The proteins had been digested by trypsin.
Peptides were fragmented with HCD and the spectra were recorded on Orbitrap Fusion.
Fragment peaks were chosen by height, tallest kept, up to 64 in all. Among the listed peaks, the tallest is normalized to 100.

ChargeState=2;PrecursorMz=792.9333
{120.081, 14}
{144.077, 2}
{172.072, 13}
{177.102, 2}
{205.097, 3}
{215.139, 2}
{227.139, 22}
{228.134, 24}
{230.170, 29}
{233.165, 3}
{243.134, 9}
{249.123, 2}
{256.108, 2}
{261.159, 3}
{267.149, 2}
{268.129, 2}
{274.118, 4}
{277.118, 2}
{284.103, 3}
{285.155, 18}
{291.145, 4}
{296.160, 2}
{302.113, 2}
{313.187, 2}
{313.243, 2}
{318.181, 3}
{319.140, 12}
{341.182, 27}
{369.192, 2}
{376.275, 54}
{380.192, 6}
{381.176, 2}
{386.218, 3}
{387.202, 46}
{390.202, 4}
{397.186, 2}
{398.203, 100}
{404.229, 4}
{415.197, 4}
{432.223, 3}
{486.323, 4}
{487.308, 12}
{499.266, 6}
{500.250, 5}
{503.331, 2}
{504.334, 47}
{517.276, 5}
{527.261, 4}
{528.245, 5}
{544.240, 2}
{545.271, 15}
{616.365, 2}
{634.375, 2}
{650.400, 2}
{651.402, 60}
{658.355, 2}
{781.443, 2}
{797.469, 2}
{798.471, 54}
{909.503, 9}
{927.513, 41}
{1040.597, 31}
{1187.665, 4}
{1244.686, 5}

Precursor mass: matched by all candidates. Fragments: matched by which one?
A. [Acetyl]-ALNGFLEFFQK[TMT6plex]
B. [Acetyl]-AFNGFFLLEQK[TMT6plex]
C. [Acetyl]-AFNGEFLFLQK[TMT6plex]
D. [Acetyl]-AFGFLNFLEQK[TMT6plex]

Choice A ([Acetyl]-ALNGFLEFFQK[TMT6plex]). Count the b and y ions that match: 13 for A, 2 for B, 2 for C and 3 for D.

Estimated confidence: secure, 99%
Peak identities:
| m/z | ion |
|---|---|
| 120.081 | imm. F |
| 144.077 | int. NG-CO |
| 172.072 | int. NG |
| 177.102 | int. GF-CO |
| 205.097 | int. GF |
| 215.139 | int. LE-CO |
| 227.139 | b2 |
| 228.134 | int. LN |
| 230.170 | tag ion |
| 233.165 | int. FL-CO |
| 243.134 | int. LE |
| 249.123 | int. EF-CO |
| 261.159 | int. FL |
| 277.118 | int. EF |
| 285.155 | int. LNG |
| 313.187 | a3 |
| 318.181 | int. GFL |
| 319.140 | int. NGF |
| 341.182 | b3 |
| 376.275 | y1 |
| 380.192 | b4-H2O |
| 381.176 | b4-NH3 |
| 390.202 | int. FLE |
| 398.203 | b4 |
| 432.223 | int. LNGF |
| 486.323 | y2-H2O |
| 487.308 | y2-NH3 |
| 504.334 | y2 |
| 517.276 | a5 |
| 527.261 | b5-H2O |
| 528.245 | b5-NH3 |
| 545.271 | b5 |
| 634.375 | y3-NH3 |
| 651.402 | y3 |
| 658.355 | b6 |
| 781.443 | y4-NH3 |
| 798.471 | y4 |
| 909.503 | y5-H2O |
| 927.513 | y5 |
| 1040.597 | y6 |
| 1187.665 | y7 |
| 1244.686 | y8 |